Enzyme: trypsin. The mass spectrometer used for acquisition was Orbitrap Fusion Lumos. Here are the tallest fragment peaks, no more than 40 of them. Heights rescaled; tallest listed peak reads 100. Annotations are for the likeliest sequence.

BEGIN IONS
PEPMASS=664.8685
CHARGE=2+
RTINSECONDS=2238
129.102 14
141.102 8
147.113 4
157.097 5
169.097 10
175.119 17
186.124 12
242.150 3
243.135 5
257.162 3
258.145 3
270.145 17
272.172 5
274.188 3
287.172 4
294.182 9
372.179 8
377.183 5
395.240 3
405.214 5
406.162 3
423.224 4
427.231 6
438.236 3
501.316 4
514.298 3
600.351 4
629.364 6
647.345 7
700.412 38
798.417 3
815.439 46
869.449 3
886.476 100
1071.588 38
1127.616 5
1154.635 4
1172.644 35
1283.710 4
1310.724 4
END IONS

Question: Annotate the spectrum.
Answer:
m/z 129.10: a2
m/z 157.10: b2
m/z 175.12: y1
m/z 257.16: y2-NH3
m/z 258.15: b3
m/z 274.19: y2
m/z 287.17: TK[Carbamidomethyl] internal
m/z 427.23: AQNI internal
m/z 501.32: y4
m/z 514.30: b5
m/z 700.41: y6
m/z 798.42: y7-NH3
m/z 815.44: y7
m/z 869.45: y8-NH3
m/z 886.48: y8
m/z 1071.59: y9
m/z 1172.64: y10

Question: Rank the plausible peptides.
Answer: {"GVTK[Carbamidomethyl]ADAQNIVR": "90%"}

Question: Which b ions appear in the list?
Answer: b2, b3 and b5.

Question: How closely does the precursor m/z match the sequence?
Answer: Using the theoretical m/z of 664.8677, one obtains an error of +1.2 ppm.

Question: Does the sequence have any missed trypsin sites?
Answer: None present.